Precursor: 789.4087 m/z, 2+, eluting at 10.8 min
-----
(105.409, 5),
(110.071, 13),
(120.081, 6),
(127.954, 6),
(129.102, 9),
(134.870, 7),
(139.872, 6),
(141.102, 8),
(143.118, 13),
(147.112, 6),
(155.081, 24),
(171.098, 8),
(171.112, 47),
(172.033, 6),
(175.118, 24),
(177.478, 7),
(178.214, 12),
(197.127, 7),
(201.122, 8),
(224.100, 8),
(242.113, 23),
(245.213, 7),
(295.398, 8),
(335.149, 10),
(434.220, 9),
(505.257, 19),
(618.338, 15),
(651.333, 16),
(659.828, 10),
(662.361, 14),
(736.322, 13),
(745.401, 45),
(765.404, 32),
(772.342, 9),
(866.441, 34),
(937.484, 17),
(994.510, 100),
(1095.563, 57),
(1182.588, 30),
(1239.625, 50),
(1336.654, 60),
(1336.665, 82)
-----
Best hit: VAAPGSTGATFLAVC[Carbamidomethyl]R
Confidence: confident, 99%
Formula: C68H112N20O21S
Intensity explained: 68%
Order not shown by the fragments: V1-A2
Assignments: 175.118 = y1; 335.149 = y2; 434.220 = y3; 505.257 = y4; 618.338 = y5; 765.404 = y6; 866.441 = y7; 937.484 = y8; 994.510 = y9; 1095.563 = y10; 1182.588 = y11; 1239.625 = y12; 1336.665 = y13; 171.112 = b2; 659.828 = y13-18^2; 143.118 = a2; 155.081 = int. PG; 242.113 = int. PGS; 120.081 = immonium F

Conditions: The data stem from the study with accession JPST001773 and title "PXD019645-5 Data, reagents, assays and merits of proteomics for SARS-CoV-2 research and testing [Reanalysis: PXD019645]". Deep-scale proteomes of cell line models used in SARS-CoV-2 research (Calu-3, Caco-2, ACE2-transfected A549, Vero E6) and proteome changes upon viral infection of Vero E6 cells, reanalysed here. Proteins were cut into peptides with trypsin. Run on Orbitrap Fusion Lumos.